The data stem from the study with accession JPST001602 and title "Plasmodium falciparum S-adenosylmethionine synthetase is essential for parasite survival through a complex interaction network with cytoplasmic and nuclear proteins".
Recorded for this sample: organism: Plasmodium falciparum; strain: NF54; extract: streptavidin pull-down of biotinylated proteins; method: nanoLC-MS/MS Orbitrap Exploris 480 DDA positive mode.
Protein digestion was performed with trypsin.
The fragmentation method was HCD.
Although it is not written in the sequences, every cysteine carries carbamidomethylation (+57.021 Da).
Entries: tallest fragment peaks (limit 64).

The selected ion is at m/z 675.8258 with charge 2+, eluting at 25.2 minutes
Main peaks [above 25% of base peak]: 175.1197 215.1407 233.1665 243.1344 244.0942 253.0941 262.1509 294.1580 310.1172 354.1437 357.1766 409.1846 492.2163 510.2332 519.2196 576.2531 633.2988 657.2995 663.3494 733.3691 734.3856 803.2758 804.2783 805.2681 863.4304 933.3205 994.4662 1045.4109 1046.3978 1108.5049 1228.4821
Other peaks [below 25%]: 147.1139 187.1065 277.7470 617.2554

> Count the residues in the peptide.
11 residues.

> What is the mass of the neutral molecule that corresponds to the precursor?
1349.637 Da, i.e. (m/z − 1.00728) × 2.

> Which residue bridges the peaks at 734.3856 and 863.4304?
With a residue mass of 129.0426, glutamate (E) matches the gap of 129.0448.

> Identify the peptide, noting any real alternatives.
IENMEAPIYDR
Match probability: 99%

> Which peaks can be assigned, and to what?
y1 175.1197, a2 215.1407, b2 243.1344, b3 357.1766, b5 617.2554, y5 663.3494, y6 734.3856, y7 863.4304, y8 994.4662, y9 1108.5049

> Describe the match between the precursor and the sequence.
The calculated m/z equals 675.8216; accordingly, the error equals +6.3 ppm.

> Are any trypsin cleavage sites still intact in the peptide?
Count: 0.

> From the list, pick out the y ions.
y1, y5, y6, y7, y8 and y9.